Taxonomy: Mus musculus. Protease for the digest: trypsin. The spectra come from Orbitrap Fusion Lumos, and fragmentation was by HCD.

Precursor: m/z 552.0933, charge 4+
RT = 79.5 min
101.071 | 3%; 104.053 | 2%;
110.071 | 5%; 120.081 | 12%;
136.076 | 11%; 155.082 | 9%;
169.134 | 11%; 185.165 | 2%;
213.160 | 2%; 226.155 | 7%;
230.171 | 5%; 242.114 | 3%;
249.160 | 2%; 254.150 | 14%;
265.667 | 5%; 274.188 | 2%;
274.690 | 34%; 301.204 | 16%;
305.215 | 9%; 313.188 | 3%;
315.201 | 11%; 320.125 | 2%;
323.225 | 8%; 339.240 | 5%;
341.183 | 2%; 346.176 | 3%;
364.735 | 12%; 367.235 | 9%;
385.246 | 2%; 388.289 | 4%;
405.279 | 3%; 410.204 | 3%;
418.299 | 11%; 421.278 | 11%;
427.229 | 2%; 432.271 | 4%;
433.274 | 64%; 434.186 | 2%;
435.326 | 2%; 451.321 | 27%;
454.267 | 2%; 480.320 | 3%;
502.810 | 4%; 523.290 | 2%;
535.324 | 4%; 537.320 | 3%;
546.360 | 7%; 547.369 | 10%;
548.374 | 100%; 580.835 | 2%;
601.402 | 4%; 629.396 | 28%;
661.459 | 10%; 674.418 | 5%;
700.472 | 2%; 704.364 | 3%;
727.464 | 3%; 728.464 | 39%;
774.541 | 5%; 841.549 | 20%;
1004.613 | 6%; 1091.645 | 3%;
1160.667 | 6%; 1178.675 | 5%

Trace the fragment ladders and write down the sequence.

The 4+ precursor ion, m/z 552.0933, has neutral mass 2204.344 Da.

y series read C-terminus first; origin at water plus a proton (19.018):
y1 451.321: +432.303 = K(+304.21)
y2 548.374: +97.053 = P
y3 661.459: +113.085 = L/I
y4 774.541: +113.082 = L/I
Remaining mass between the last y ion and MH+: 1430.81 = an unassigned stretch

b ladder, read from the N-terminal end, beginning with a proton (1.007):
b1 433.274: +432.267 = Q with the terminal +304.21
b3 629.396: +196.122 = a gap (could be P + V, in either order)
b4 728.464: +99.068 = V
b5 841.549: +113.085 = L/I
b6 1004.613: +163.064 = Y
b7 1091.645: +87.032 = S
b8 1178.675: +87.030 = S

Between the cleavages of b 1178.675 and y 774.541, by the precursor mass: 253.14 = a gap (could be P + R, in either order)

That gives [TMTpro]-Q{196.122}VLYSS{253.14}LLPK[TMTpro]; these steps do not settle the rest. Each L may be isoleucine.

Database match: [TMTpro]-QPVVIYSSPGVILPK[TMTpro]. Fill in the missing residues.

Gap 196.122 -> PV (196.121)
Gap 253.14 -> PGV (253.143)
The whole peptide comes to 2204.343 Da, against 2204.344 measured.

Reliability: secure, 99%
Interpreted peaks: 101.071: imm(Q), 136.076: imm(Y), 155.082: internal PG, 185.165: internal VI-CO, 213.160: internal VI, 242.114: internal SPG, 254.150: internal PGV, 274.690: y_2(2+), 305.215: whole tag, 341.183: internal SPGV, 367.235: internal PGVI, 405.279: a_1, 433.274: b_1, 451.321: y_1, 480.320: internal PGVIL, 548.374: y_2, 601.402: a_3, 629.396: b_3, 661.459: y_3, 700.472: a_4, 728.464: b_4, 774.541: y_4, 841.549: b_5, 1004.613: b_6, 1091.645: b_7, 1160.667: b_8-H2O, 1178.675: b_8